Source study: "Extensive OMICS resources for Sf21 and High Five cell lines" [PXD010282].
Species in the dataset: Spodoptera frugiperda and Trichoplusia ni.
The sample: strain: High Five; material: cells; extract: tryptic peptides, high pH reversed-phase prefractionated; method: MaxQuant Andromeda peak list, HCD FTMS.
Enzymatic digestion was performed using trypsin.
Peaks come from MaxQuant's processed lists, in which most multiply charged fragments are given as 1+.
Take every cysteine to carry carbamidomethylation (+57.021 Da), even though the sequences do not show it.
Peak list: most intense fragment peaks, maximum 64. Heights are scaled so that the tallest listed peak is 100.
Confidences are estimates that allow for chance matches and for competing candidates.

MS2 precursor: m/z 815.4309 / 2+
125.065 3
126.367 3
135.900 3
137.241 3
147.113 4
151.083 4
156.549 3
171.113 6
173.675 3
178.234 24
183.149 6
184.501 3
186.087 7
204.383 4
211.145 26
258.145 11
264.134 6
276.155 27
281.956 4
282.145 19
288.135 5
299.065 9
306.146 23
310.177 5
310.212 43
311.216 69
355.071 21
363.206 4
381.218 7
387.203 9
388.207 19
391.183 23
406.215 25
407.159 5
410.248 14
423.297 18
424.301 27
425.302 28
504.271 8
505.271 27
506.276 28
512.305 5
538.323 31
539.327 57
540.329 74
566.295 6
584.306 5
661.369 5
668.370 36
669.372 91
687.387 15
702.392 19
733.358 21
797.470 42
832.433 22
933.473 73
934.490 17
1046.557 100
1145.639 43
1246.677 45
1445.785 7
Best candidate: ANPTTVLTVQQNTSR
Chance of being right: 0.99
Chemical formula: C67H116N22O25 | Calculated mass: 1628.8482 Da | Cleavages seen: 7 of 14 | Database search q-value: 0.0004 | From protein: Uncharacterized protein LOC113505691 isoform X1 (LOC113505691, A0A7E5WUS7) | Neutral mass: 1628.847 Da | Stretches of unproven order: A1-N2, P3-T4, Q10-R15
Fragment matches: {"y6": 733.358, "y7 +V": 832.433, "y8 +T": 933.473, "y9 +L": 1046.557, "y10 +V": 1145.639, "y11 +T": 1246.677, "b2 +AN": 186.087, "b6": 584.306, "b6-H2O": 566.295, "internal-PTTVL": 512.305}